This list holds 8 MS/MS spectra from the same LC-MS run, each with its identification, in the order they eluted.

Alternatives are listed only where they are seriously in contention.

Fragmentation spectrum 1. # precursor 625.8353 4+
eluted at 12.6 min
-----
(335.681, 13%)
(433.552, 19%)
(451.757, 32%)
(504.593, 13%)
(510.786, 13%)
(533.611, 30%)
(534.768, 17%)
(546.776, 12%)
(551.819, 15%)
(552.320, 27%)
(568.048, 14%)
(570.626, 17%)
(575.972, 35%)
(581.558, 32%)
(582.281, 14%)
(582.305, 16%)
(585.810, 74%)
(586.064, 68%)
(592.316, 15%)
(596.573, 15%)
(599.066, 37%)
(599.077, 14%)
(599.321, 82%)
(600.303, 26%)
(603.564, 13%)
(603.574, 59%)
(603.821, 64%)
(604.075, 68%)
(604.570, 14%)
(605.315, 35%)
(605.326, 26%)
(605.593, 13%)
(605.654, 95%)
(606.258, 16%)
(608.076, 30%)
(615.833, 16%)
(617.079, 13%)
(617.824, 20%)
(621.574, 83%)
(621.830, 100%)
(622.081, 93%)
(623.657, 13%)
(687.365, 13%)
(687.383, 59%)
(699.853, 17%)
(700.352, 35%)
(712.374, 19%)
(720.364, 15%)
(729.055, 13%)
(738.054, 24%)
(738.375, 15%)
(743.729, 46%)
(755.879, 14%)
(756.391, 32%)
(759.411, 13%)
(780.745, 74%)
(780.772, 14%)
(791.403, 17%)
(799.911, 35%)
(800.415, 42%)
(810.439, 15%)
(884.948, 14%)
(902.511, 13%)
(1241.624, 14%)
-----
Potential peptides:
1. KSRTVDSKSLFHYRQYSAGKAA [very likely, 90%]
Annotated peaks: {"b6-NH3++": 335.68, "b8++": 451.76, "y13+++": 504.59, "y14+++": 533.61, "b10++": 551.82, "y16+++": 605.32, "precursor-NH3++++": 621.57, "precursor-NH3++++ isotope": 621.83, "precursor-NH3++++ 2nd isotope": 622.08, "b6+": 687.38, "y12++": 699.85, "b19+++": 738.05, "y13++": 756.39, "b20+++": 780.75, "y21+++": 791.40, "y14++": 799.91, "y14++ isotope": 800.42, "b8+": 902.51}

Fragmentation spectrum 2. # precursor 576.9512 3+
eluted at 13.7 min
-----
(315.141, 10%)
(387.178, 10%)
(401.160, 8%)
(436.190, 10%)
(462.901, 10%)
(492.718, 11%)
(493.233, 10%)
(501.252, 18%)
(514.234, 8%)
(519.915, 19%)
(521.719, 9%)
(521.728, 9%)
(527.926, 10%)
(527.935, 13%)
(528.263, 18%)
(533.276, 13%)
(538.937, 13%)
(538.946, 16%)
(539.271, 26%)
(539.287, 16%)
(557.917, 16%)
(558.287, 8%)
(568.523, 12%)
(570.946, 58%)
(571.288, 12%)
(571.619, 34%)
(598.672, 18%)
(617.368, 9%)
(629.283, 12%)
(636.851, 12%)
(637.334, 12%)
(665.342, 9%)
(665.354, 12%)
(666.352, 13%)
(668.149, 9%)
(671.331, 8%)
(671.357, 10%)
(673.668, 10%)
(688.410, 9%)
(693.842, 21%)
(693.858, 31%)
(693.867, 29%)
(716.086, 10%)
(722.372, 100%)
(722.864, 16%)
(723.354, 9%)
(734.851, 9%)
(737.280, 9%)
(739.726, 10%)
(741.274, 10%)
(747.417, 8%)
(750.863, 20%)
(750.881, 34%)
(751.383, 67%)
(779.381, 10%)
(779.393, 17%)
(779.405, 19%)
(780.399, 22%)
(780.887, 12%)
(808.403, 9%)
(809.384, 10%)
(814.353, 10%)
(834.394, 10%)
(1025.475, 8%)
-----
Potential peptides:
1. GGGGGGGGGDRGAAGASRLLE [very likely, 90%]
Annotated peaks: {"b14++": 492.72, "y19+++": 538.94, "precursor-H2O+++": 570.95, "y5+": 617.37, "y14++": 665.34, "y6+": 688.41, "y15++": 693.86, "y16++": 722.37, "b19++": 734.85, "y17++": 750.88, "y18++": 779.39}

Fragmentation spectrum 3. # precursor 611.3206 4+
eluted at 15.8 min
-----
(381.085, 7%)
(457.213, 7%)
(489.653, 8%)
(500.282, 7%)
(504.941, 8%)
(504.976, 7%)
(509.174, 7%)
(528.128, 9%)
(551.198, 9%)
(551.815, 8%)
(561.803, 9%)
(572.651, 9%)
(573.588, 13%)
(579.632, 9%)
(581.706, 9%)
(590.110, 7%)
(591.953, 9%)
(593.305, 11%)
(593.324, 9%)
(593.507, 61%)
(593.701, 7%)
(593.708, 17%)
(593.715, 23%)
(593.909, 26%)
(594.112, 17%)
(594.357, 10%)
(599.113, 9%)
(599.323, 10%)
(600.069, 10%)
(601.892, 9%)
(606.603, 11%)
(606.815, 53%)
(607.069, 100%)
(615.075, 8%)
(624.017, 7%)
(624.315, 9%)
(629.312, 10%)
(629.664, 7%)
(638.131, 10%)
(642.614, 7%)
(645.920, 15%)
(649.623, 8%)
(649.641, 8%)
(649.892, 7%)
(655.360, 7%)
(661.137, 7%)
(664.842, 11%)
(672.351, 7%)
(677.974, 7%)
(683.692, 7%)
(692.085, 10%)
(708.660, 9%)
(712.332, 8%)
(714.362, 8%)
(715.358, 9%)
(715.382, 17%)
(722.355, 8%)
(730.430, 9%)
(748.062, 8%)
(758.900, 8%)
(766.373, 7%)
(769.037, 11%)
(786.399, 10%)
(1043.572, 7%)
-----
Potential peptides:
1. EAVQKSRTVDSKSLFHYRQY [very likely, 90%]
Annotated peaks: {"y6++": 457.21, "b9++": 500.28, "precursor-H2O++++": 606.82, "precursor-NH3++++": 607.07, "y4+": 629.31, "y15+++": 629.66, "y10++": 664.84, "y16+++": 672.35, "y11++": 722.36, "y18+++": 748.06, "y5+": 766.37}

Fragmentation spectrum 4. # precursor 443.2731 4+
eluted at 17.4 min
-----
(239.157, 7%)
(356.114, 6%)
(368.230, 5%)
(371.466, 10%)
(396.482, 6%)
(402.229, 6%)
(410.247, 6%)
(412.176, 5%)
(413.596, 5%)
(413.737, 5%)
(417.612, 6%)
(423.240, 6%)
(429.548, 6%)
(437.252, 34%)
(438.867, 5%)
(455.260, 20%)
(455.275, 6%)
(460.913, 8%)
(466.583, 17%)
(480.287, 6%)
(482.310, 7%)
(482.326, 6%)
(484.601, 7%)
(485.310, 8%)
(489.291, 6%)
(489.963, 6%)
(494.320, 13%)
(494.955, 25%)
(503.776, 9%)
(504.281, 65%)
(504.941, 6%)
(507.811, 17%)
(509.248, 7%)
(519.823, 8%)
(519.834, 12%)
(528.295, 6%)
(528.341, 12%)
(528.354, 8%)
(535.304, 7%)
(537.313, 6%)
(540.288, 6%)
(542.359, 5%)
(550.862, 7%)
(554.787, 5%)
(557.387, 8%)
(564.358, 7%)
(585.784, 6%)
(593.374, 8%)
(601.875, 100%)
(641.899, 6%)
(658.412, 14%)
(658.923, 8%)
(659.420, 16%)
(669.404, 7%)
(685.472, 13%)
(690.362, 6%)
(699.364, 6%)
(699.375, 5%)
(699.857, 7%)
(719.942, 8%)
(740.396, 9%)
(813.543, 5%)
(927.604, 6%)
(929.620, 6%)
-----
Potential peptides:
1. KQPTIFQNKKRVLLG [very likely, 90%]
Annotated peaks: {"b4-H2O+": 437.25, "b4+": 455.26, "y9-NH3++": 519.82, "y9++": 528.34, "y5+": 557.39, "y10++": 601.88, "y11++": 658.41, "y6+": 685.47, "y8+": 927.60}

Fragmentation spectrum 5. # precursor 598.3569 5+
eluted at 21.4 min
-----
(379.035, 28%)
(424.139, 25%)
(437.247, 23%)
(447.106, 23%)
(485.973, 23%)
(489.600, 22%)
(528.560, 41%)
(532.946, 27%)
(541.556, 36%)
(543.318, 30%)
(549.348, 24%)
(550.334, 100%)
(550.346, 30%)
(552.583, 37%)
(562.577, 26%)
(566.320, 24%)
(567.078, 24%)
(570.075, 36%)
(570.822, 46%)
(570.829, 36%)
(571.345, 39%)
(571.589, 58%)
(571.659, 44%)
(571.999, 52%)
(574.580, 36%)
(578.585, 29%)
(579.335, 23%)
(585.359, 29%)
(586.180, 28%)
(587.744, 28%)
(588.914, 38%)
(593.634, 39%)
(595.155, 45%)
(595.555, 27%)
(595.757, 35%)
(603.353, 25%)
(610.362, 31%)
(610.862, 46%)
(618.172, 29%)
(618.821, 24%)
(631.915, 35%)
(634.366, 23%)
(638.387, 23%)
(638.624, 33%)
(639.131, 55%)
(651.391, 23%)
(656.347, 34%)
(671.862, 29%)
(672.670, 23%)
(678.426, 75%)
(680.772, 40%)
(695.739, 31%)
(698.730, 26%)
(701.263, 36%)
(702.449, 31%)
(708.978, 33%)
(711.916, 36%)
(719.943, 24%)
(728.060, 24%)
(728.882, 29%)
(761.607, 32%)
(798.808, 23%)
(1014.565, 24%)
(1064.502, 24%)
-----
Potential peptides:
1. IPRRAPFDLFENKKKKNNIKLYVR [very likely, 90%]
Annotated peaks: {"y3+": 437.25, "y13+++": 549.35, "y4+": 550.33, "b14+++": 571.66, "b14+++ isotope": 572.00, "y10++": 638.39, "b11++": 671.86, "y5+": 678.43, "y11++": 702.45, "b12++": 728.88, "y19+++": 798.81}

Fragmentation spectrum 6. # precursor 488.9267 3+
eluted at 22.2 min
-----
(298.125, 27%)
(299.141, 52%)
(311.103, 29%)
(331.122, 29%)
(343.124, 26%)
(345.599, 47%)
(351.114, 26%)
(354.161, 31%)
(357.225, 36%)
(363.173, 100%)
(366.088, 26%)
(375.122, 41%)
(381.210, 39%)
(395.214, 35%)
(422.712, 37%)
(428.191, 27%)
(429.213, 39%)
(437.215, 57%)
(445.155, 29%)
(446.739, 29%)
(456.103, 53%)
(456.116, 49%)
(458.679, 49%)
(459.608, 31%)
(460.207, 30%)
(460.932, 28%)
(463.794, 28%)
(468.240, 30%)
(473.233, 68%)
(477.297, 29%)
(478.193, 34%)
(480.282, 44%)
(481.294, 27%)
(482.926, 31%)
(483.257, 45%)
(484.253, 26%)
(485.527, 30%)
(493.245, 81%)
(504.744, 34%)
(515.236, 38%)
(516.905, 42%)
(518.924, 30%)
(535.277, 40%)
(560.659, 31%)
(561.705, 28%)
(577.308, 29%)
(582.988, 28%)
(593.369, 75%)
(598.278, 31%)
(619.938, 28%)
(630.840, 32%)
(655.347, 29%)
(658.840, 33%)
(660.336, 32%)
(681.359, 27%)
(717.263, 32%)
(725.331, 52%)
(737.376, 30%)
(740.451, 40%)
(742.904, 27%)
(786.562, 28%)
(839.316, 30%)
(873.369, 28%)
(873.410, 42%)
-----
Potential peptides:
1. RTHSDQFLVSFK [near certain, 99%]
Annotated peaks: {"b5++": 299.14, "int SDQ": 331.12, "b6-H2O++": 354.16, "b6++": 363.17, "y3+": 381.21, "b3+": 395.21, "b7-NH3++": 428.19, "int SDQF": 478.19, "y4+": 480.28, "b8++": 493.25, "y5+": 593.37, "b6+": 725.33}

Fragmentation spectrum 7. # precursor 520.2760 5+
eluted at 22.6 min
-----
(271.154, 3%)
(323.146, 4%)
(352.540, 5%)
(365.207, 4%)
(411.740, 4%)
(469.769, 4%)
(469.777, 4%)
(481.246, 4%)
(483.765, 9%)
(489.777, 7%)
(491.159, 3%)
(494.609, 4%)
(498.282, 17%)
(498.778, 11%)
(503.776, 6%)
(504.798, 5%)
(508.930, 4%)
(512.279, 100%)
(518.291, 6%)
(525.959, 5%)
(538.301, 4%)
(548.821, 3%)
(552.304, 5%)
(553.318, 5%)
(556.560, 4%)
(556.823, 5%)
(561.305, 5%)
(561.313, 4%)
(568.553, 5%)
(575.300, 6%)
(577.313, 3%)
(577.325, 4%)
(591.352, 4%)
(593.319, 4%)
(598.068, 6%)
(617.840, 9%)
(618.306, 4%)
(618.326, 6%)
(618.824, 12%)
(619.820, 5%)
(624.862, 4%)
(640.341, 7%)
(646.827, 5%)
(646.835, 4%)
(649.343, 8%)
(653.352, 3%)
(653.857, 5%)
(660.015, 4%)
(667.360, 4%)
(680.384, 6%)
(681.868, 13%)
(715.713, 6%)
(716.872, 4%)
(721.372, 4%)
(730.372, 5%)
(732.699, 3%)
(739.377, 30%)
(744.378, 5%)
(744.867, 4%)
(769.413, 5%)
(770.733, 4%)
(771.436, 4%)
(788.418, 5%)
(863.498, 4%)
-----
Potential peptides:
1. RNPANRLGSGPDGAEEIKRHIFY [very likely, 90%]
Annotated peaks: {"b2+": 271.15, "b7++": 411.74, "b9++": 483.77, "b10++": 512.28, "y8++": 553.32, "y9++": 617.84, "b12++": 618.31, "b13++": 646.83, "y10++": 653.35, "y10++ isotope": 653.86, "y11++": 681.87, "y12-H2O++": 730.37, "y12++": 739.38, "y6+": 863.50}

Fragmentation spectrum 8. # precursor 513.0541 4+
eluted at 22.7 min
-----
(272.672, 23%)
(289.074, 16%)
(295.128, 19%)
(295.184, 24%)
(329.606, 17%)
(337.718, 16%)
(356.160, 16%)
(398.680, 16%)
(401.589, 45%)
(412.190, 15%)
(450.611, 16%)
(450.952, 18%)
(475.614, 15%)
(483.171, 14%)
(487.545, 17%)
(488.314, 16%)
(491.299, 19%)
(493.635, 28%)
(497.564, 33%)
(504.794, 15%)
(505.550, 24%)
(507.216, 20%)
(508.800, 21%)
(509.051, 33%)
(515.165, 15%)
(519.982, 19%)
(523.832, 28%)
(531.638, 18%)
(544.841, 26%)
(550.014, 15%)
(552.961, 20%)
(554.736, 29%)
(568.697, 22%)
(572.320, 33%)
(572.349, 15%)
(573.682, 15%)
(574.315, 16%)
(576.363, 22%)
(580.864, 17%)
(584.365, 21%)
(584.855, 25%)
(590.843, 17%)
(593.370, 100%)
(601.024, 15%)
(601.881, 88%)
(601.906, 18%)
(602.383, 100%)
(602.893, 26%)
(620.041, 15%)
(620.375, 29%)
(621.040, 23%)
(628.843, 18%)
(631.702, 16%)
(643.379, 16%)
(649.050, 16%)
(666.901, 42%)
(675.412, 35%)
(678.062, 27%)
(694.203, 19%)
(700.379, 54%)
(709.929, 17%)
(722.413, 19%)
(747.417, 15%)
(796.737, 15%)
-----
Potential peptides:
1. SSRAGLQFPVGRVHRLLR [very likely, 90%]
Annotated peaks: {"y10+++": 401.59, "y11+++": 450.61, "precursor-NH3++++": 508.80, "precursor-NH3++++ isotope": 509.05, "y9-NH3++": 544.84, "b6+": 572.32, "y15+++": 573.68, "y10-NH3++": 593.37, "y10++": 601.88, "y10++ isotope": 602.38, "b12++": 628.84, "y11-NH3++": 666.90, "y11++": 675.41, "b7+": 700.38}

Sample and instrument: The sample comes from Mus musculus. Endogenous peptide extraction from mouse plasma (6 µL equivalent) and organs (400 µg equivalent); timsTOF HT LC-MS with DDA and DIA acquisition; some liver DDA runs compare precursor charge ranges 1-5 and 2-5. Conditions of this sample: material: liver; extract: endogenous peptide extract. The peptides were measured without protease digestion. Note that the instrument was timsTOF HT.